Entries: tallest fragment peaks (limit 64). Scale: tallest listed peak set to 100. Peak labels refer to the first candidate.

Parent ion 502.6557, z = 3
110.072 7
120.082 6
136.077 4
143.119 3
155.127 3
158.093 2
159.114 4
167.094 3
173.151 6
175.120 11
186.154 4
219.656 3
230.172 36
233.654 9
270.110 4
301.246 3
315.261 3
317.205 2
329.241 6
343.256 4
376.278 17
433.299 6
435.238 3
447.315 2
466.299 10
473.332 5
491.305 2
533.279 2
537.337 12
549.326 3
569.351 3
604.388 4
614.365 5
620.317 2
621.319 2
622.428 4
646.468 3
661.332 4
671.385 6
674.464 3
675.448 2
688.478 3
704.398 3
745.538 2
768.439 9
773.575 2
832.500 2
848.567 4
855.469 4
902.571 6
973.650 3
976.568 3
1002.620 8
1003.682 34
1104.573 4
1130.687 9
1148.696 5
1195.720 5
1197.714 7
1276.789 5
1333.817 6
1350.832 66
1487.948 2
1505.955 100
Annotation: 376.278 is y1 +K[+229.1629], 491.305 is y2 +D, 604.388 is y3 +L, 832.500 is y5 +VE, 317.205 is b1 +[+229.1629]-S, 674.464 is b2 +K[+229.1629], 902.571 is b4 +VE, 1130.687 is b6 +LD, 646.468 is a2, 745.538 is a3, 1505.955 is precursor, 230.172 is cleaved tag
Interpretation: [+229.1629]-SK[+229.1629]VELDK[+229.1629]
ID confidence: strong
Modifications: a TMT 6/10/11-plex tag on the N-terminus, a TMT 6/10/11-plex tag on K2 and a TMT 6/10/11-plex tag on K7
Molecular formula: C59[13C]12H123N12[15N]3O19
Calculated monoisotopic mass: 1504.9433 Da
Precursor error: +1.3 ppm
Intensity explained: 36%
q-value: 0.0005
Taxon: Cupriavidus necator
Residues the ladder does not order: V3-E4

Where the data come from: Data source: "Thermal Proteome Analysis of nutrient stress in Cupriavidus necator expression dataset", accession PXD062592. The analysed material came from Cupriavidus necator H16. Experimental condition: strain: H16; material: cells. Protease: trypsin. Instrument used: Q Exactive. Peaks come from MaxQuant's processed lists, in which most multiply charged fragments are given as 1+.